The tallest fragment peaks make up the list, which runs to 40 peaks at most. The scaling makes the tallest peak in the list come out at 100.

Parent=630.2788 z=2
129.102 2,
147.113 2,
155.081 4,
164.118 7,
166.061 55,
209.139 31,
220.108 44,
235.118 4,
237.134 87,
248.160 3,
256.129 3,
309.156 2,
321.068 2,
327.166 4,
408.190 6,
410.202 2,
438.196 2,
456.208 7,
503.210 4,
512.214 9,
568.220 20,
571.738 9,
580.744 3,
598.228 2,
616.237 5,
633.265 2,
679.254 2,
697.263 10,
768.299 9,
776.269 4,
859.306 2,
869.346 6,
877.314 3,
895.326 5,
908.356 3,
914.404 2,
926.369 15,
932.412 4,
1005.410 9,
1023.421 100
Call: VHPGTAEC[Carbamidomethyl]C[Carbamidomethyl]TK, probability 99%
Mods: carbamidomethylation on C8 and carbamidomethylation on C9
Explained intensity: 72%
From protein: Vitamin D-binding protein (GC, P02774)
Residues: 104-114
Protein's organism: Homo sapiens
Fragment assignments:
129.102 2 y_1-H2O,
147.113 2 y_1,
155.081 4 int(PG),
164.118 7 ?,
166.061 55 ?,
209.139 31 a_2,
220.108 44 ?,
235.118 4 int(HP),
237.134 87 b_2,
248.160 3 y_2,
256.129 3 int(PGT),
309.156 2 ?,
321.068 2 int(C[Carbamidomethyl]C[Carbamidomethyl]),
327.166 4 int(PGTA),
408.190 6 y_3,
410.202 2 ?,
438.196 2 ?,
456.208 7 int(PGTAE),
503.210 4 y_9-H2O^2,
512.214 9 y_9^2,
568.220 20 y_4,
571.738 9 y_10-H2O^2,
580.744 3 y_10^2,
598.228 2 ?,
616.237 5 int(PGTAEC[Carbamidomethyl]),
633.265 2 ?,
679.254 2 y_5-H2O,
697.263 10 y_5,
768.299 9 y_6,
776.269 4 ?,
859.306 2 ?,
869.346 6 y_7,
877.314 3 ?,
895.326 5 ?,
908.356 3 y_8-H2O,
914.404 2 ?,
926.369 15 y_8,
932.412 4 ?,
1005.410 9 y_9-H2O,
1023.421 100 y_9

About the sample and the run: The biological material was derived from Homo sapiens. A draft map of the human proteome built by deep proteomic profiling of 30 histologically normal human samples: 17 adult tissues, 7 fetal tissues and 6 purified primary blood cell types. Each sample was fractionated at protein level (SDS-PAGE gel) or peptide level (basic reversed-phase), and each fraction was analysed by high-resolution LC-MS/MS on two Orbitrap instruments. The sample: clinical group: histologically normal; time: fetal; material: gut; extract: basic reversed-phase peptide fractionation; method: basic reversed-phase fractionation, LTQ Orbitrap Elite; fraction: 09. Frag. method: HCD.